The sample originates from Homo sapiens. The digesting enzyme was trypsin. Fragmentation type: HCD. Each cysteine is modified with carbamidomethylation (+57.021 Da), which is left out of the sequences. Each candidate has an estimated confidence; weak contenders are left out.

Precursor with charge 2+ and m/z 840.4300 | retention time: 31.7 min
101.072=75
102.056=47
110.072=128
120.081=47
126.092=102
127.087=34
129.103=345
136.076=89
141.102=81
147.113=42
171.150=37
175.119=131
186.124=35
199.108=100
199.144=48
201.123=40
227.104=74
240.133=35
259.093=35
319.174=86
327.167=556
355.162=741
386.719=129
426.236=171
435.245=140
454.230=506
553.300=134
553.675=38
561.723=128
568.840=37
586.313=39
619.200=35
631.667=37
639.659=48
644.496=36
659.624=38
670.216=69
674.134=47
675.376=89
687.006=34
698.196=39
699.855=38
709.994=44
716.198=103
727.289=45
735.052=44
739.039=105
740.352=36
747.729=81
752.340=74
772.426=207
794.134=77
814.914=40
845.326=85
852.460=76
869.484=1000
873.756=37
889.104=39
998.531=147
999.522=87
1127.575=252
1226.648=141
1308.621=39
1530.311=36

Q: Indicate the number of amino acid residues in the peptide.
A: Its length is 16 residues.

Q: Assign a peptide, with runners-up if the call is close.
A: (pyro)-QSGVVVEEPPPSKTSR
Assignment confidence: 99%
Competing matches: n/a

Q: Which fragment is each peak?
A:
ion	m/z
y1	175.119
y6	675.376
y7	772.426
y8	869.484
y8++	435.245
y9	998.531
y10	1127.575
y11	1226.648
b4	355.162
b5	454.230
b6	553.300
y8-NH3	852.460
y8-H2O++	426.236
a4	327.167
internal VV-CO	171.150
internal EP-CO	199.108
internal VV	199.144
internal EP	227.104
internal EE	259.093
imm. Q	101.072
imm. E	102.056

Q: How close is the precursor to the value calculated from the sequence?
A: m/z (calc) = 840.4336; error = -4.3 ppm.

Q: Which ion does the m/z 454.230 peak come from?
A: m/z 454.230 is due to b5, that is, the first 5 residues (QSGVV), charge 1+.

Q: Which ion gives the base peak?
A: The signal at m/z 869.484 is annotated y8: the last 8 residues (PPPSKTSR), charge 1+.